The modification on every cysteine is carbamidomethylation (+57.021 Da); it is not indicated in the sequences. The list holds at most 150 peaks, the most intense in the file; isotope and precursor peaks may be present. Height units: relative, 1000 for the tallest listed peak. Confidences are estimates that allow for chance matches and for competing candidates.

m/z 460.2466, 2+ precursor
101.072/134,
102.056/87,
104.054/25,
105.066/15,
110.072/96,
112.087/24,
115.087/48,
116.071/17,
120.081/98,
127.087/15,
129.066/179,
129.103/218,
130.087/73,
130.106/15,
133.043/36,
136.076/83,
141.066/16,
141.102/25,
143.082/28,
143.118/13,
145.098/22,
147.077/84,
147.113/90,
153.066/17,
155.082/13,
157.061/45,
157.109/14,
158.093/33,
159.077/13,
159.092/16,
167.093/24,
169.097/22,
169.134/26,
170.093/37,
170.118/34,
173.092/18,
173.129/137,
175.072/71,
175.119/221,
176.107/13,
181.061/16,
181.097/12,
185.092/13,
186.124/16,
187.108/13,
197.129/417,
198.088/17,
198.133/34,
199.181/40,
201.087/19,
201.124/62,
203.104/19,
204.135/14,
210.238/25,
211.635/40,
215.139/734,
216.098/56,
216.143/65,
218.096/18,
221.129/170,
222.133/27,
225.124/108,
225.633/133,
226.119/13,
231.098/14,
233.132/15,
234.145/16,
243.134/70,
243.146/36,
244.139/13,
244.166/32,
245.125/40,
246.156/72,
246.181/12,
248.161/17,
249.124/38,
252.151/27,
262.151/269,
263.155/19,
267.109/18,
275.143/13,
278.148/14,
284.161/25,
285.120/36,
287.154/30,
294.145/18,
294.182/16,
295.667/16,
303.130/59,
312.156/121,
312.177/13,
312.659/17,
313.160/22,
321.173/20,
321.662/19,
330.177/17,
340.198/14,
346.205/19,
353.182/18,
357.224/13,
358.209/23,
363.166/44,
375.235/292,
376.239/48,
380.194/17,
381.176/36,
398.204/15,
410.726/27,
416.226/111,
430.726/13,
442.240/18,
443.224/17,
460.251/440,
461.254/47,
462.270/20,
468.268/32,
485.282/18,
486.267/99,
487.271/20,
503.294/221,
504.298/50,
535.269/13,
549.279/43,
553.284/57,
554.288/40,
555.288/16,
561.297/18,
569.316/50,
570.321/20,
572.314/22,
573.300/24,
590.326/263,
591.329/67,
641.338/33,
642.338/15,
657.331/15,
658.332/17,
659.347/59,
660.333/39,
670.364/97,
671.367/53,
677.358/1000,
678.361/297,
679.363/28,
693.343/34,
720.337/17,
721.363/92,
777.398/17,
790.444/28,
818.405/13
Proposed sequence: EISSQISR (confidence 0.99)
Mods: none | Explained intensity: 55% | Protein: Uncharacterized protein LOC116297536 (LOC116297536, A0A6P8I1H7) | Location: 83-90 | Observed mass: 918.479 Da
Annotated peaks: 175.119 -> y1 | 262.151 -> y2 | 375.235 -> y3 | 503.294 -> y4 | 252.151 -> y4++ | 590.326 -> y5 | 295.667 -> y5++ | 677.358 -> y6 | 790.444 -> y7 | 243.134 -> b2 | 157.109 -> y1-H2O | 158.093 -> y1-NH3 | 244.139 -> y2-H2O | 245.125 -> y2-NH3 | 357.224 -> y3-H2O | 358.209 -> y3-NH3 | 485.282 -> y4-H2O | 486.267 -> y4-NH3 | 243.146 -> y4-H2O++ | 572.314 -> y5-H2O | 573.300 -> y5-NH3 | 287.154 -> y5-NH3++ | 659.347 -> y6-H2O | 660.333 -> y6-NH3 | 330.177 -> y6-H2O++ | 225.124 -> b2-H2O | 312.156 -> b3-H2O | 102.056 -> a1 | 215.139 -> a2 | 147.077 -> int(SS-CO) | 157.061 -> int(SS-H2O) | 173.129 -> int(IS-CO) | 175.072 -> int(SS) | 198.088 -> int(SQ-H2O) | 201.124 -> int(IS) | 216.098 -> int(SQ) | 285.120 -> int(SSQ-H2O) | 303.130 -> int(SSQ) | 101.072 -> immonium Q | 112.087 -> immonium R-NH3 | 216.143 -> a2 13C | 263.155 -> y2 13C | 313.160 -> b3-H2O 13C | 376.239 -> y3 13C | 487.271 -> y4-NH3 13C | 504.298 -> y4 13C | 591.329 -> y5 13C | 678.361 -> y6 13C | 679.363 -> y6 13C2

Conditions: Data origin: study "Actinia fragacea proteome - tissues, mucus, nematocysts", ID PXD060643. organism=Actinia fragacea. Recorded for this sample: extract: SDT buffer protein extract, trypsin digest. The digesting enzyme was trypsin. Which instrument and fragmentation? Q Exactive HF and HCD.